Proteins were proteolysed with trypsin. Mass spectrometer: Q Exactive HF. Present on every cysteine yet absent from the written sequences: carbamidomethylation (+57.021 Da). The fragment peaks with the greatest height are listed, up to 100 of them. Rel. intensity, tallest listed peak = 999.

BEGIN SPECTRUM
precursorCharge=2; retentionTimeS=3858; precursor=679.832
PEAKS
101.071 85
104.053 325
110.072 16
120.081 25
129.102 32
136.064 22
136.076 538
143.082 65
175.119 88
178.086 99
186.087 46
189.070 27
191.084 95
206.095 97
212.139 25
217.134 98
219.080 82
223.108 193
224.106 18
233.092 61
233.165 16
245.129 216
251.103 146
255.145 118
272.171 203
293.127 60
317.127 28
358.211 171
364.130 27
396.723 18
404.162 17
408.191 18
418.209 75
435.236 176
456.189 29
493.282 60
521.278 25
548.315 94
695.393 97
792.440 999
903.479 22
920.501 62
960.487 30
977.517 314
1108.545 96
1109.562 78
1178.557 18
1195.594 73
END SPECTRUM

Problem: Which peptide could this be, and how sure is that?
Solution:
* YSMGQPFIYPR (99%)

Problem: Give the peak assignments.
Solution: y6 at 792.44, imm(Y) at 136.08, imm(M) at 104.05, y8 at 977.52, int PF at 245.13, y2 at 272.17, a2 at 223.11, y3 at 435.24, int PFI at 358.21, b2 at 251.10, y2-17 at 255.15, int PF-28 at 217.13, y5 at 695.39, y9 at 1108.55, int SM-28 at 191.08, y4 at 548.32, y1 at 175.12, imm(Q) at 101.07, int SM at 219.08, y3-17 at 418.21, y10 at 1195.59, y7 at 920.50, b2-18 at 233.09, int GQ at 186.09, y8-17 at 960.49, int MGQ at 317.13, int MG at 189.07, b3-18 at 364.13, int PFIY at 521.28, imm(F) at 120.08, y7-17 at 903.48, y6^2 at 396.72, y10-17 at 1178.56, int SMGQ at 404.16

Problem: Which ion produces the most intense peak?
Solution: The peak at m/z 792.440 is y6: the last 6 residues (PFIYPR), charge 1+.

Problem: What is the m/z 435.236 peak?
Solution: Ion: y3. m/z: 435.236. Corresponds to the last 3 residues (YPR), charge 1+.